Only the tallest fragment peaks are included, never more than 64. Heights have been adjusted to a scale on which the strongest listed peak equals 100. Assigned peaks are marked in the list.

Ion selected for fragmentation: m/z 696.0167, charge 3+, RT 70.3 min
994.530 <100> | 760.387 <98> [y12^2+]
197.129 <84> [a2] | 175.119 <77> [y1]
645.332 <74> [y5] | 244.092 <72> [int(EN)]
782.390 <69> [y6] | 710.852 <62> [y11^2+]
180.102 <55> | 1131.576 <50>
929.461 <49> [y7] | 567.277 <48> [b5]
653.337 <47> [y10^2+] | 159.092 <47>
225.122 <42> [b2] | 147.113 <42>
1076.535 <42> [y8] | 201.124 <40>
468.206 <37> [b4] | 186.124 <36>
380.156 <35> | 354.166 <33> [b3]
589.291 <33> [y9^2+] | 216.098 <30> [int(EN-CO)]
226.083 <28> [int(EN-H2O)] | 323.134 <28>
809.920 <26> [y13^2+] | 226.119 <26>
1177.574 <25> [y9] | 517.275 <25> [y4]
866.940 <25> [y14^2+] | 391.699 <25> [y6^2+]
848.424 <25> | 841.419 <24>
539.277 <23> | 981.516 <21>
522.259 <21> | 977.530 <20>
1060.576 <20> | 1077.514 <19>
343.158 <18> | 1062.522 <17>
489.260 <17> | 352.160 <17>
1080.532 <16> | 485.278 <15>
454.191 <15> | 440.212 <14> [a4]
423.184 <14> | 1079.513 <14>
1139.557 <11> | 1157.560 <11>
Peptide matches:
1. [Gln->pyro-Glu]-QIENVVDKTFFHQENVR [99%]
Chemical formula: C93H140N26O29 | Monoisotopic mass: 2085.0280 Da | Error: +0.2 ppm | Explained intensity: 57% | Bond coverage: 13 of 16 | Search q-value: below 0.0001 | Measured neutral mass: 2085.028 Da | Residues whose order the peaks leave open: Q1-I2, E14-V16

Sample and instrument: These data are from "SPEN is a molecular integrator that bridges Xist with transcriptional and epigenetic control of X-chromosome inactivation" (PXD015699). Species of origin: Mus musculus. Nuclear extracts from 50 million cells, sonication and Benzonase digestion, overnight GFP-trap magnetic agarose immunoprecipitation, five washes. Proteolysis was carried out with trypsin. Fragmentation: HCD; instrument: Q Exactive HF-X.